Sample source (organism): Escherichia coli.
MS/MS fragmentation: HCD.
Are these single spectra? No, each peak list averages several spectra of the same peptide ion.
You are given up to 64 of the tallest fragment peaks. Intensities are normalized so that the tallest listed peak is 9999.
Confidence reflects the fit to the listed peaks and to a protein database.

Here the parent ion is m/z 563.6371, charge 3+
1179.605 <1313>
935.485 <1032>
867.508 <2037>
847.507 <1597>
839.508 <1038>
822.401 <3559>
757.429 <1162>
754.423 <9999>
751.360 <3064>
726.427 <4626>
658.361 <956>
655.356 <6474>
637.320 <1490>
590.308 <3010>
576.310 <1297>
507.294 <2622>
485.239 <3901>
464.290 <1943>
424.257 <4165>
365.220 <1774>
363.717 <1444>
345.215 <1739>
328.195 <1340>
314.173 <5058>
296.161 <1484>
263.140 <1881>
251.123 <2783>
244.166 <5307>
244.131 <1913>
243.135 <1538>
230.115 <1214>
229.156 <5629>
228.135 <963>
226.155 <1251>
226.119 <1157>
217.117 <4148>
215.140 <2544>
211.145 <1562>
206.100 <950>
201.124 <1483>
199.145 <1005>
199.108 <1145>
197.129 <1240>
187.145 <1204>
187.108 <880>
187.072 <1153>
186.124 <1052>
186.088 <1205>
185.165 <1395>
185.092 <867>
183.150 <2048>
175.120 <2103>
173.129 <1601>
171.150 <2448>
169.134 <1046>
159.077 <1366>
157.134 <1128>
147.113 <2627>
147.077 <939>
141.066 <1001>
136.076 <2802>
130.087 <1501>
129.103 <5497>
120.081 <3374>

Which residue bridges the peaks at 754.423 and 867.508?
Taking the difference yields 113.085, in agreement with leucine or isoleucine (L/I), residue mass 113.084.

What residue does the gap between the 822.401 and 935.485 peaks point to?
Peak-to-peak difference 113.084; matches leucine or isoleucine (L/I), residue mass 113.084.

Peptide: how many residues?
16 residues in total.

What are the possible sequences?
AALRDAGVLANYETPK
ID confidence: 99%

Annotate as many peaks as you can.
b8 = 754.423, b7 = 655.356, y1-18 = 129.103, y2 = 244.166, a8 = 726.427, y7 = 822.401, y6 = 751.360, imm Y = 136.076, y1 = 147.113, b9 = 867.508, y3 = 345.215, y1-17 = 130.087, y5 = 637.320, y2-18 = 226.155, a9 = 839.508, y8 = 935.485, internal AGV = 228.135